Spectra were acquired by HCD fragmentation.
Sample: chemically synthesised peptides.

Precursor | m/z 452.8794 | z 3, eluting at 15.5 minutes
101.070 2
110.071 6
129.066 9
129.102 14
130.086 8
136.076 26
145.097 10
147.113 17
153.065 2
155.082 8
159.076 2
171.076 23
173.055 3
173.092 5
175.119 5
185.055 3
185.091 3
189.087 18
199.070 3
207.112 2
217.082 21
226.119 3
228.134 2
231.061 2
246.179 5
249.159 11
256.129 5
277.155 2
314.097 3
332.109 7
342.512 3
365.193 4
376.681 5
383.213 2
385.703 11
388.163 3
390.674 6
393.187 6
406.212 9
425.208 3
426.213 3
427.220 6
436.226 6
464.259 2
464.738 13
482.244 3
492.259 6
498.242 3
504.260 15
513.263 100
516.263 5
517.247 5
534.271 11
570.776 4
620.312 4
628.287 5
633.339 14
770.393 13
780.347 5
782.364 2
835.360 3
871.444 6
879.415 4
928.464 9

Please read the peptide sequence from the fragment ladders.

The precursor, m/z 452.8794 with charge state 3+, has neutral mass 1355.616 Da.

y fragments, read from the C-terminus, starting with one water and one proton (19.018):
y1 147.113: +128.095 = K
y2 246.179: +99.066 = V
y3 406.212: +160.033 = C(+57.02)
y4 534.271: +128.059 = Q
y5 633.339: +99.068 = V
y6 770.393: +137.054 = H
y7 871.444: +101.051 = T
y8 928.464: +57.020 = G
From the final y ion to the full peptide (MH+): 428.16 = a gap, left open

We read the b series from the N-terminus, starting from a proton (1.007):
b2 217.082: +216.075 = possibly D + T, or E + S
b3 332.109: +115.027 = D

From b 332.109, y 928.464 and the neutral mass: 97.06 = P

These steps get as far as (216.075 Da)DPGTHVQC[+57.0215]VK, leaving the gaps open.

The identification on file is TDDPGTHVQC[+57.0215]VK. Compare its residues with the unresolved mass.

The gap of 216.075 is TD, calculated 216.075.
Whole peptide: calculated 1355.614 Da, measured 1355.616.

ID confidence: 99%
Fragment ions: y1 at 147.113, y2 at 246.179, y3 at 406.212, y4 at 534.271, y5 at 633.339, y6 at 770.393, y6^2 at 385.703, y7 at 871.444, y7^2 at 436.226, y8 at 928.464, y8^2 at 464.738, y9^2 at 513.263, y9^3 at 342.512, y10^2 at 570.776, y11^2 at 628.287, b2 at 217.082, b3 at 332.109, y1-18 at 129.102, y1-17 at 130.086, y4-18 at 516.263, y4-17 at 517.247, y7-18^2 at 427.220, y9-18^2 at 504.260, b2-18 at 199.070, b3-18 at 314.097, a2 at 189.087, internal PG at 155.082, internal GT at 159.076, internal VQ at 228.134, internal DD at 231.061, internal PGT at 256.129, internal HVQ at 365.193, internal VQC[+57.0215] at 388.163, internal PGTH at 393.187, internal PGTHV at 492.259, internal PGTHVQ at 620.312, Q immonium at 101.070, H immonium at 110.071